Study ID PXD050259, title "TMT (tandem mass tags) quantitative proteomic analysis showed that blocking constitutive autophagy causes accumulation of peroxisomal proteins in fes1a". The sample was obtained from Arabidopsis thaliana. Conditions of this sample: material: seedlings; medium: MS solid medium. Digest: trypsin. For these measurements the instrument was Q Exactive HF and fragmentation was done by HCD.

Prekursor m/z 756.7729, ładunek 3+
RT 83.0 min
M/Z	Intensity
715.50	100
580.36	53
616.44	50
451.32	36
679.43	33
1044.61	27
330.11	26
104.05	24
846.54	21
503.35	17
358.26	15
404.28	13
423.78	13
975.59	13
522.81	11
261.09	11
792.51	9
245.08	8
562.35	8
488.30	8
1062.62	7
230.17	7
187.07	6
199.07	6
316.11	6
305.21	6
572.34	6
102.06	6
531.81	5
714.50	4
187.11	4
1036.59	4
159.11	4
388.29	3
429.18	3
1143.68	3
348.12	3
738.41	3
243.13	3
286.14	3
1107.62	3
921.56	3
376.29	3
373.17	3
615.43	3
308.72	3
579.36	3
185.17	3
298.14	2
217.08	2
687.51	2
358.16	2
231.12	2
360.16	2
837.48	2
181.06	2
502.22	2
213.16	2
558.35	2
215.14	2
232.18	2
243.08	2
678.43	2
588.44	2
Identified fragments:
y1 +K(tmtpro)	451.32
y2 +E	580.36
y3 +V	679.43
y4 +L	792.51
y5 +E	921.56
y6 +D	1036.59
y7 +A	1107.62
b1 +(tmtpro)-V	404.28
b2 +V	503.35
b3 +L	616.44
b4 +V	715.50
b5 +M	846.54
b6 +E	975.59
b7 +S	1062.62
y2-H2O	562.35
b7-H2O	1044.61
b8-H2O	1143.68
a1	376.29
a3	588.44
a4	687.51
internal SV-CO	159.11
internal VL-CO	185.17
internal AD	187.07
internal SV	187.11
internal ES-H2O	199.07
internal VL	213.16
internal EL-CO	215.14
internal ES	217.08
internal VM	231.12
internal ME-H2O	243.08
internal EL	243.13
internal DE	245.08
internal ME	261.09
internal VAD	286.14
internal ADE	316.11
internal MES-H2O	330.11
internal MES	348.12
internal DEL	358.16
internal VME	360.16
internal SVAD	373.17
immonium E	102.06
immonium M	104.05
tag ion	305.21
Rank 1: (tmtpro)-VVLVMESVADELVEK(tmtpro), 99%
Modified residues: a TMTpro tag on the N-terminus and a TMTpro tag on K15 | Calculated mass: 2267.2944 Da | Mass error: +1.1 ppm | Explained intensity: 84% | Cleavages seen: 14 of 14 | Precursor neutral mass: 2267.297 Da | Residues the ladder does not order: none